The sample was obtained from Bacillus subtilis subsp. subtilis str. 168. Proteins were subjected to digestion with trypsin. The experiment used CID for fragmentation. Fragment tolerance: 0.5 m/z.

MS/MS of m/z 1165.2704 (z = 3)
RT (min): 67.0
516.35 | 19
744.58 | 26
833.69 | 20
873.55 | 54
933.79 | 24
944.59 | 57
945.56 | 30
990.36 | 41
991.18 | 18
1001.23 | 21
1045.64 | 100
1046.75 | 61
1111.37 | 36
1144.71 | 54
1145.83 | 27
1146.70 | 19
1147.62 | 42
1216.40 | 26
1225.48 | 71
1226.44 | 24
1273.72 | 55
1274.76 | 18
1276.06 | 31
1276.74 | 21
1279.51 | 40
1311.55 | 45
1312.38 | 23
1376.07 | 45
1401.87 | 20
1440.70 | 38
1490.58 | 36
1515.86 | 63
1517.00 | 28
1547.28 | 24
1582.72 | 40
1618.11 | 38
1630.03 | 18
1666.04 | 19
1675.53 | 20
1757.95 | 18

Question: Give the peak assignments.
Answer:
y5 516.35
y7 +EV 744.58
y8 +E 873.55
y9 +A 944.59
y10 +T 1045.64
y11 +V 1144.71
y12 +E 1273.72
y13 +Q 1401.87
y14 +N 1515.86
y16 +EL 1757.95
b16 1666.04
b16++ 833.69
b18++ +AE 933.79
b19++ +L 990.36
b21++ +NQ 1111.37
b23++ +EV 1225.48
b24++ +T 1276.06
b25++ +A 1311.55
b26++ +E 1376.07
b27++ +E 1440.70
b29++ +VN 1547.28
b30++ +A 1582.72
b31++ +A 1618.11
b23-H2O++ 1216.40
y9 iso1 945.56
y10 iso1 1046.75
y11 iso1 1145.83
y12 iso1 1274.76
y14 iso1 1517.00

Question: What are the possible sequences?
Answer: GAM[+15.9949]RVPTPNVSLVDLVAELNQEVTAEEVNAALK
P(correct): 90%